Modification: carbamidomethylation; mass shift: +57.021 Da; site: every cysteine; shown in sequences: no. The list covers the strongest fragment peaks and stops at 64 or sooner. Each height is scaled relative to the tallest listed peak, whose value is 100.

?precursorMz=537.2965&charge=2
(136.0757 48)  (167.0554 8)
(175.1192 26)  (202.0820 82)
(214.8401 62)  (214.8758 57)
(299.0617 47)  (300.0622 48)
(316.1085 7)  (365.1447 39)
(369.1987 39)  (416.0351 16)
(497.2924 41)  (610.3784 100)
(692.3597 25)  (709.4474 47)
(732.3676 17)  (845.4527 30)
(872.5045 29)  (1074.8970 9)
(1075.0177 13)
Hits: {"SNYVLKGHR": "99%"}
Modifications: none
Molecular formula: C47H76N16O13
Calculated monoisotopic mass: 1072.5778 Da
Precursor mass error: +0.6 ppm
Source protein: Peptidoglycan recognition protein 1 (PGLYRP1, O75594)
Position in protein: 163-171
Organism: Homo sapiens
Neutral mass: 1072.578 Da
Fragment assignments: 136.08 [Y immonium], 175.12 [y1], 202.08 [b2], 365.14 [b3], 369.20 [y3], 497.29 [y4], 610.38 [y5], 709.45 [y6], 872.50 [y7]

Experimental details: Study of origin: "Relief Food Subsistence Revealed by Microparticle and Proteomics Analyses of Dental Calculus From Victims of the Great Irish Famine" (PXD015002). The sample material stems from Homo sapiens. Decalcified dental calculus extracted in an ancient protein clean lab, digested by modified FASP with trypsin; LC-MS/MS on Q Exactive HF coupled to ACQUITY UPLC M-Class. Recorded for this sample: material: dental calculus (archaeological). Peptides were produced with trypsin as the protease.